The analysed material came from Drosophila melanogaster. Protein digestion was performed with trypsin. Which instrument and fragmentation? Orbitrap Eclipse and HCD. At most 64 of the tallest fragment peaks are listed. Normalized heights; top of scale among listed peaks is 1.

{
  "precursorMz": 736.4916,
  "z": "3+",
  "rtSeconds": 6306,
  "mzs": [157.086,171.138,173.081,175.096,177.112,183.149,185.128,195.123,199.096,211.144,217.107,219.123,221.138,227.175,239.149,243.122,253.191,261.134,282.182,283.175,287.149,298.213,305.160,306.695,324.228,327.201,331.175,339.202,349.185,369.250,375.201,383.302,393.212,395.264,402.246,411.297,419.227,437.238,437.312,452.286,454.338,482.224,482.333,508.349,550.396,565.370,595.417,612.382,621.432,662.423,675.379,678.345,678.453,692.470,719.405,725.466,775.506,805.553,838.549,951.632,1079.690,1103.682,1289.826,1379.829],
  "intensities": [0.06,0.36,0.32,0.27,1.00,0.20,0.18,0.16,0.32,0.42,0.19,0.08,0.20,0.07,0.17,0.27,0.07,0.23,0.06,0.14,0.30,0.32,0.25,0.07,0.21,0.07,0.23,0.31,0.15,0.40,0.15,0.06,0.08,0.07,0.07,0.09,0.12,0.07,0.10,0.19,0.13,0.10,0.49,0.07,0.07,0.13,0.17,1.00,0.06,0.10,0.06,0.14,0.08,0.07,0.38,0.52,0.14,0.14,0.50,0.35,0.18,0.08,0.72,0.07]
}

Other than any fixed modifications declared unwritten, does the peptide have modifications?
The answer is no.

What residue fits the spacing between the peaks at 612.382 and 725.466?
Measured gap 113.084 versus residue mass 113.084: a match to leucine or isoleucine (L/I).

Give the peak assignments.
y4 (402.246); y6 +PL (612.382); y6++ (306.695); y7 +L (725.466); y8 +I (838.549); y9 +L (951.632); y10 +Q (1079.690); y12 +PL (1289.826); b2 +LA (185.128); b3 +L (298.213); b4 +L (411.297); b5 +A (482.333); b6 +I (595.417); b7 +P (692.470); b8 +L (805.553); a4 (383.302); a5 (454.338); int(AIP) (282.182); int(IPL) (324.228); int(PLQ) (339.202); int(ALLA) (369.250); int(LAIP) (395.264); int(IPLI) (437.312); int(IPLQ) (452.286); int(PLQLI) (565.370); int(PLIPLQ) (662.423); int(PLQLIL) (678.453)

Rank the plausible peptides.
{"LALLAIPLIPLQLILPLAVGR": "99%"}

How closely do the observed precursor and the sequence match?
The theoretical value, m/z 736.4921, yields a relative error of -0.7 ppm.

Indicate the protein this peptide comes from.
Uncharacterized protein, isoform C (Dmel\CG9706, A0A4D6K3L8), residues 319 to 339 (shared; other genes: 1).

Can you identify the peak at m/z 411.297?
The peak at m/z 411.297 is the ion b4, which here means the first 4 residues (LALL), charge 1+.

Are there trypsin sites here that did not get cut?
Count: 0.